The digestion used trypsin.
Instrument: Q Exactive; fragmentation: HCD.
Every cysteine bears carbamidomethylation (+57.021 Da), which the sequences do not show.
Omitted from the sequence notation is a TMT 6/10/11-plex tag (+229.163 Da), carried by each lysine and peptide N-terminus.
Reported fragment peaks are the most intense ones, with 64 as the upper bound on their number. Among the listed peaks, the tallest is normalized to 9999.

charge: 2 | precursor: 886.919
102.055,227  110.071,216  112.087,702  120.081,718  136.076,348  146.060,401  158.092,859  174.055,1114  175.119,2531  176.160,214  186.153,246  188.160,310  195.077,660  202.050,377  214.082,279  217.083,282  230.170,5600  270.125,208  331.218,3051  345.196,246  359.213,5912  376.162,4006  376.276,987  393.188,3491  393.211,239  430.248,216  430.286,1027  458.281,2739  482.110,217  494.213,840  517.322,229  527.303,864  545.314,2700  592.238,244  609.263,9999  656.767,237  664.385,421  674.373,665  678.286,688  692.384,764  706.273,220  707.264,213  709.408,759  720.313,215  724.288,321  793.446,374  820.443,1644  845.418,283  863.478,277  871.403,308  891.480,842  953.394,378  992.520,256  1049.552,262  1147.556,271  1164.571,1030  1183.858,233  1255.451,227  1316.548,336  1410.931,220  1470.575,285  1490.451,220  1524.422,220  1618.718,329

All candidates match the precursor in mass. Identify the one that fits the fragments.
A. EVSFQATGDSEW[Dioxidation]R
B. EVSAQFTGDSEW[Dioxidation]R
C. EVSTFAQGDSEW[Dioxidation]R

EVSFQATGDSEW[Dioxidation]R, option A. Matched b and y ions: 14 for A, 11 for B and 10 for C.

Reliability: 90%
Fragment ions: immonium E 102.055, immonium R-NH3 112.087, immonium F 120.081, y1-NH3 158.092, y1 175.119, internal-SE 217.083, intact tag 230.170, a1 331.218, b1 359.213, y2-NH3 376.162, y2 393.188, a2 430.286, b2 458.281, a3 517.322, b3-H2O 527.303, b3 545.314, y4-NH3 592.238, y4 609.263, a4 664.385, b4-H2O 674.373, b4 692.384, y5-H2O 706.273, y5-NH3 707.264, y5 724.288, b5 820.443, a6 863.478, b6 891.480, y8 953.394, b7 992.520, b8 1049.552, b9-NH3 1147.556, b9 1164.571